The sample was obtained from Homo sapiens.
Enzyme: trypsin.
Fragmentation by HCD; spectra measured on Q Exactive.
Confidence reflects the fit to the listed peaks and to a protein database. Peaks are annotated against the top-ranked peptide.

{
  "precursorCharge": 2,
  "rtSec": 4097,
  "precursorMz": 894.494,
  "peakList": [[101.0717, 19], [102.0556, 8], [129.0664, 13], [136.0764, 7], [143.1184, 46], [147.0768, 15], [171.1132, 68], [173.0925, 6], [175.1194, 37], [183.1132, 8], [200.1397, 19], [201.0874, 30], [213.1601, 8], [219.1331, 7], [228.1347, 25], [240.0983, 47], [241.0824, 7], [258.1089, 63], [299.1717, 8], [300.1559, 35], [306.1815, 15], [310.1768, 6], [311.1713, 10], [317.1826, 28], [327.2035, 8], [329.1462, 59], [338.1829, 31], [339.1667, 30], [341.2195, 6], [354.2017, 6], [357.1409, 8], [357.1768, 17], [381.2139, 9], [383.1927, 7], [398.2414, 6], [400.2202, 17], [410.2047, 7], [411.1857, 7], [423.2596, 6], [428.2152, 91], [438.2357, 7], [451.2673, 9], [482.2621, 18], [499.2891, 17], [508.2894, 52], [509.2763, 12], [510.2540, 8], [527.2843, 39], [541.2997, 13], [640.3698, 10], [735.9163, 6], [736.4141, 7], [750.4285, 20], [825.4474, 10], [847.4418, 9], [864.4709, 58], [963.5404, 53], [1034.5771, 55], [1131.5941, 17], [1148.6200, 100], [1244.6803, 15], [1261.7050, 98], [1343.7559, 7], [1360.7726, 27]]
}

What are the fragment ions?
m/z 175.1194: y1 +R
m/z 338.1829: y2 +Y
m/z 451.2673: y3 +L
m/z 508.2894: y4 +G
m/z 750.4285: y5 +K[GG]
m/z 864.4709: y6 +N
m/z 963.5404: y7 +V
m/z 1034.5771: y8 +A
m/z 1148.6200: y9 +N
m/z 1261.7050: y10 +L
m/z 1360.7726: y11 +V
m/z 171.1132: b2 +VA
m/z 300.1559: b3 +E
m/z 428.2152: b4 +Q
m/z 527.2843: b5 +V
m/z 640.3698: b6 +L
m/z 825.4474: b8 +NA
m/z 847.4418: y6-NH3
m/z 1131.5941: y9-NH3
m/z 1244.6803: y10-NH3
m/z 1343.7559: y11-NH3
m/z 410.2047: b4-H2O
m/z 411.1857: b4-NH3
m/z 509.2763: b5-H2O
m/z 510.2540: b5-NH3
m/z 143.1184: a2
m/z 400.2202: a4
m/z 499.2891: a5
m/z 173.0925: int. AE-CO
m/z 200.1397: int. QV-CO
m/z 201.0874: int. AE
m/z 213.1601: int. VL
m/z 228.1347: int. QV
m/z 240.0983: int. EQ-H2O
m/z 258.1089: int. EQ
m/z 299.1717: int. LNA
m/z 327.2035: int. VLN
m/z 329.1462: int. AEQ
m/z 339.1667: int. EQV-H2O
m/z 341.2195: int. QVL
m/z 357.1768: int. EQV
m/z 398.2414: int. VLNA
m/z 101.0717: immonium Q
m/z 102.0556: immonium E
m/z 136.0764: immonium Y

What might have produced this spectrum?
{"VAEQVLNAVNK[GG]GLYR": "very high, 99%"}

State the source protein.
Retinoid-inducible serine carboxypeptidase (SCPEP1, Q9HB40), residues 233 to 247.

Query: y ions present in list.
y1, y2, y3, y4, y5, y6, y7, y8, y9, y10 and y11.

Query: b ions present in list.
b2, b3, b4, b5, b6 and b8.

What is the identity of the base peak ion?
m/z 1148.6200 is assigned as y9, that is, the last 9 residues (NAVNKGLYR), charge 1+.